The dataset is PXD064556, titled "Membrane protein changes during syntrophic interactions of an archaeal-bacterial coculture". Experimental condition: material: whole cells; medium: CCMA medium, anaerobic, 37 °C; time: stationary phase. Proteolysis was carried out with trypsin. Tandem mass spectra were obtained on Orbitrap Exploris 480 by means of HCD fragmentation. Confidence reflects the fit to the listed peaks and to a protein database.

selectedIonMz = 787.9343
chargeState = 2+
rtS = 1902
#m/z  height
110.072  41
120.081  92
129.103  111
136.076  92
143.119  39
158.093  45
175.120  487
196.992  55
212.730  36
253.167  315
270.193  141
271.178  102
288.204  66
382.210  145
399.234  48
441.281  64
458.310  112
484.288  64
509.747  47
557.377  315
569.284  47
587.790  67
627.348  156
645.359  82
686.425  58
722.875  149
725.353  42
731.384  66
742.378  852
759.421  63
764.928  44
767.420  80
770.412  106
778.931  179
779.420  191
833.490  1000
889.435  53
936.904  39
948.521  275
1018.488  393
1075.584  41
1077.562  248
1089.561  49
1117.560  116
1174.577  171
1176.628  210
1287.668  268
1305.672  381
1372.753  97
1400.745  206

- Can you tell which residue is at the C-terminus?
  R = arginine.

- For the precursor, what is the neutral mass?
  1573.854 Da, the result of (m/z minus 1.00728) times 2.

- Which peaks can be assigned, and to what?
  175.12 → y1
288.20 → y2
458.31 → y4
557.38 → y5
686.43 → y6
833.49 → y7
948.52 → y8
1077.56 → y9
1176.63 → y10
1305.67 → y11
731.38 → y12++
270.19 → b2
399.23 → b3
627.35 → b5
742.38 → b6
1018.49 → b8
509.75 → b8++
1117.56 → b9
1174.58 → b10
587.79 → b10++
1287.67 → b11
1400.75 → b12
158.09 → y1-NH3
271.18 → y2-NH3
441.28 → y4-NH3
722.88 → y12-NH3++
253.17 → b2-NH3
382.21 → b3-NH3
725.35 → b6-NH3
1089.56 → a9
1372.75 → a12
778.93 → p-H2O++
779.42 → p-NH3++
120.08 → imm F

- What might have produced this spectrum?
  1. LREVEDFEVGLLR (high, 99%)

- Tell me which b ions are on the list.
  b2, b3, b5, b6, b8, b9, b10, b11 and b12.